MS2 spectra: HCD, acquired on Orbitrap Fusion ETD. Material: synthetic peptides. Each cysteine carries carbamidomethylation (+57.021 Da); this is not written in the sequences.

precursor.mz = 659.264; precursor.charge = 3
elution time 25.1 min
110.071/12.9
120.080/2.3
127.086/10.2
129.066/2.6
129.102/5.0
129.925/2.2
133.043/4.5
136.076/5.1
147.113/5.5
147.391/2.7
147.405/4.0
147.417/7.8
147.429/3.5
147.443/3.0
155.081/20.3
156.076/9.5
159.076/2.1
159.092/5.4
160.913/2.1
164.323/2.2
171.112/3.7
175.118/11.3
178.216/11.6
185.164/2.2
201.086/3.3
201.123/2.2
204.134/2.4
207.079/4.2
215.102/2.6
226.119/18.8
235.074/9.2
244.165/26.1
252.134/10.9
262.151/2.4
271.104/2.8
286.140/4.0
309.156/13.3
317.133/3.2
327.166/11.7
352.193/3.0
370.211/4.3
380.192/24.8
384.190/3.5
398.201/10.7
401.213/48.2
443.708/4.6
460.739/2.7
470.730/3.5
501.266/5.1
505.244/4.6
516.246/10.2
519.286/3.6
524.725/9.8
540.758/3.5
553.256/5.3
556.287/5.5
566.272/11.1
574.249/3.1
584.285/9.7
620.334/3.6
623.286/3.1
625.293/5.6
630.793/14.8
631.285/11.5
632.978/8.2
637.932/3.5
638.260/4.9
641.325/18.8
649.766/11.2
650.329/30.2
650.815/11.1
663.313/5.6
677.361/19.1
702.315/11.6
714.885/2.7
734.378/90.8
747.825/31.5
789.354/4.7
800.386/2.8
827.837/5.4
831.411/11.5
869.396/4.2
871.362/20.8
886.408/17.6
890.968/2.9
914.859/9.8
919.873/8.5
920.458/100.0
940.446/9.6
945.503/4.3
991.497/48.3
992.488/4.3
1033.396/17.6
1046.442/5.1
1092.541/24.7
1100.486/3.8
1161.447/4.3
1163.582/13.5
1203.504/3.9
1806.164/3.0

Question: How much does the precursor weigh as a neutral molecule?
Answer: A neutral mass of 1974.770 Da follows from (m/z − 1.00728) × 3.

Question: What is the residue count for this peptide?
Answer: Residue count: 16.

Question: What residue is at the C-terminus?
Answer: Arginine, symbol R.

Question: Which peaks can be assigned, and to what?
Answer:
175.118  y1
401.213  y3
516.246  y4
702.315  y5
789.354  y6
886.408  y7
443.708  y7(2+)
1046.442  y8
1161.447  y9
649.766  y10(2+)
747.825  y12(2+)
827.837  y13(2+)
871.362  y14(2+)
914.859  y15(2+)
235.074  b2
384.190  y3-NH3
869.396  y7-NH3
207.079  a2
637.932  precursor-CH4SO(3+)
110.071  imm(H)
133.043  imm(C(cam))
159.092  imm(W)
638.260  precursor-CH4SO(3+) iso1

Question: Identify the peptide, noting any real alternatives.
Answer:
1. M[Oxidation]SSCPVHDCPSWDPER, probability 99%

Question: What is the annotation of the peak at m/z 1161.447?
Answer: The peak at m/z 1161.447 is the ion y9, which here means the last 9 residues (DCPSWDPER), charge 1+.

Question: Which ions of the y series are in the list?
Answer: y1, y3, y4, y5, y6, y7, y8, y9, y10, y12, y13, y14 and y15.